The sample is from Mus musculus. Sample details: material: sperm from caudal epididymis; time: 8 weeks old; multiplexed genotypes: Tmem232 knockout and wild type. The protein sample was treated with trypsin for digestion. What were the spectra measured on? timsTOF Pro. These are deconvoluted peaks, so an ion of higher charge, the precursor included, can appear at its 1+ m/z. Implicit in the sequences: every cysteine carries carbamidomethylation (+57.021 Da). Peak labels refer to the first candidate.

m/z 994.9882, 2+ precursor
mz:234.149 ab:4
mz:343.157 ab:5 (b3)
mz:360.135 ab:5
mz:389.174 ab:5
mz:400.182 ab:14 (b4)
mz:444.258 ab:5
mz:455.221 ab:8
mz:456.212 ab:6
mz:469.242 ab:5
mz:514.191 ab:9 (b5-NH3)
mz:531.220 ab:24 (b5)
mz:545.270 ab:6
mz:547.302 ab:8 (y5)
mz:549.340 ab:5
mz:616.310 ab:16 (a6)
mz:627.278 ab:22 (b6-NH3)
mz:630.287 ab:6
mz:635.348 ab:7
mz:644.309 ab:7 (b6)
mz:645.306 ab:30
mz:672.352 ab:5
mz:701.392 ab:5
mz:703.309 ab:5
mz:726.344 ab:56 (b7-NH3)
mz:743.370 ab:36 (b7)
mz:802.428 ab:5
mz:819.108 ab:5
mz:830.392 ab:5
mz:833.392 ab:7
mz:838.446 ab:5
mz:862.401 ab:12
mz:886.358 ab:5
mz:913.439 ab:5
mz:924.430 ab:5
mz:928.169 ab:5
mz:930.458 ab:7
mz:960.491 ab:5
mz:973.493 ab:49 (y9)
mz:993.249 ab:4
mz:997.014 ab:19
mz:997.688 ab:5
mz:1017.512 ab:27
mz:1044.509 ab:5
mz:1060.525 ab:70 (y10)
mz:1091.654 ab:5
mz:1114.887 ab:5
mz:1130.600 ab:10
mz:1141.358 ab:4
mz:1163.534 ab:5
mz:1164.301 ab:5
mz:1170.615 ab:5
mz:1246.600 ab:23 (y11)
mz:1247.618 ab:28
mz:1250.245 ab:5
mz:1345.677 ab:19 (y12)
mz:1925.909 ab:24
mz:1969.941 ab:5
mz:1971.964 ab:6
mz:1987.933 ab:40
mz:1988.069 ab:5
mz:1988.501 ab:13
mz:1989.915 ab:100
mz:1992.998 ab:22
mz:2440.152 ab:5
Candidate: DNLGMLVWSPNQSLSEAK
How sure: 0.90
Molecular formula: C86H137N23O29S; Calculated monoisotopic mass: 1987.9673 Da; Error: -2.8 ppm; Share of listed intensity explained: 40%; Cleavages seen: 8 of 17; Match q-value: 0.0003; Source protein: REST corepressor 1 (Rcor1, Q8CFE3); Residues whose order the peaks leave open: D1-L3, P10-S13, L14-K18